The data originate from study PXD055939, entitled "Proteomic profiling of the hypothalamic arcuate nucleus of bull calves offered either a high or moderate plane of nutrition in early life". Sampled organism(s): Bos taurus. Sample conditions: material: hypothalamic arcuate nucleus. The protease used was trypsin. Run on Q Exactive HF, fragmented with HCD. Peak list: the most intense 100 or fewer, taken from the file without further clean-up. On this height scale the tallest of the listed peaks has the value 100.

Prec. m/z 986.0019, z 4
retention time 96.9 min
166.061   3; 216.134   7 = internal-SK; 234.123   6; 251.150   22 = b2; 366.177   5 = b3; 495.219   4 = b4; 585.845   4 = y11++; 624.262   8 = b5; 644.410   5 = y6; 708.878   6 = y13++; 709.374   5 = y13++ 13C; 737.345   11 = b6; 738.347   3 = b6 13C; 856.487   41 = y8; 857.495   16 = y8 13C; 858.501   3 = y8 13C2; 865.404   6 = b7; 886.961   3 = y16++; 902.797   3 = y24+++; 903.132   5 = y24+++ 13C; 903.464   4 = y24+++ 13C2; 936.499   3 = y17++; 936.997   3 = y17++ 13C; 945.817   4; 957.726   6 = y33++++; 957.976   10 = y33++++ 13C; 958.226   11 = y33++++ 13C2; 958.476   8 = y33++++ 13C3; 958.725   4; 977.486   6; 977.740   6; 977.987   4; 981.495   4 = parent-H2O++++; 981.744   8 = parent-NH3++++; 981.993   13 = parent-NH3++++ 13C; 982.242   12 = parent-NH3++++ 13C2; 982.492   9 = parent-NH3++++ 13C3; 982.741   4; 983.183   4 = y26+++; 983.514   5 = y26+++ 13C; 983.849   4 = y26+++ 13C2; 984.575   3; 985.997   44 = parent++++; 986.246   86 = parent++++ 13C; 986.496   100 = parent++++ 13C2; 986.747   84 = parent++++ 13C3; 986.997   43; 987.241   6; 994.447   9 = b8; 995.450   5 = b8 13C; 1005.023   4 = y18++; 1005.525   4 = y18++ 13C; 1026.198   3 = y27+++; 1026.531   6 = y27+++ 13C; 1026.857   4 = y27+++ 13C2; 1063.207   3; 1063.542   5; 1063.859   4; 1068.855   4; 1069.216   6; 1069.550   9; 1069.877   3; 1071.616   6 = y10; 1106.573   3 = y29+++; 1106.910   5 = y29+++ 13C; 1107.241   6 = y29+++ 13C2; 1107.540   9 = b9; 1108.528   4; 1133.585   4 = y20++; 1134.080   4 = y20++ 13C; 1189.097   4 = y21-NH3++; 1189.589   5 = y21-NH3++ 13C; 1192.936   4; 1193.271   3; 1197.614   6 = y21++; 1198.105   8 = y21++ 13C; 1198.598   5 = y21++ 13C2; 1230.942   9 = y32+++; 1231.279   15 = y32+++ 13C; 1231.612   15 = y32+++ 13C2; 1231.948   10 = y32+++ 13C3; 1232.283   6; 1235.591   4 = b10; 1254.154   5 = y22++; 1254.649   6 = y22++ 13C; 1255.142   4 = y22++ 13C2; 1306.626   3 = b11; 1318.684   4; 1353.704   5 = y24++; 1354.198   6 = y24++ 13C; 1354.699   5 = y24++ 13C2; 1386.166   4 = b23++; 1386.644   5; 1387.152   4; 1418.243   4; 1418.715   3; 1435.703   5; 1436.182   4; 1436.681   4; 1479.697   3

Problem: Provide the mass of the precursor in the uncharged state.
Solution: 3939.978 Da. Working: subtract the proton mass 1.00728 from the m/z, then multiply by 4.

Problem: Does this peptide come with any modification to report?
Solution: No, nothing to report.

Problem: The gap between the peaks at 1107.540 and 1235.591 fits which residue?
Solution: It works out to 128.051, which fits glutamine (Q) (residue mass 128.059).

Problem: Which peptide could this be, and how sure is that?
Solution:
  LHDEEIQELQAQIQEQHVQIDMDVSKPDLTAALR [confident]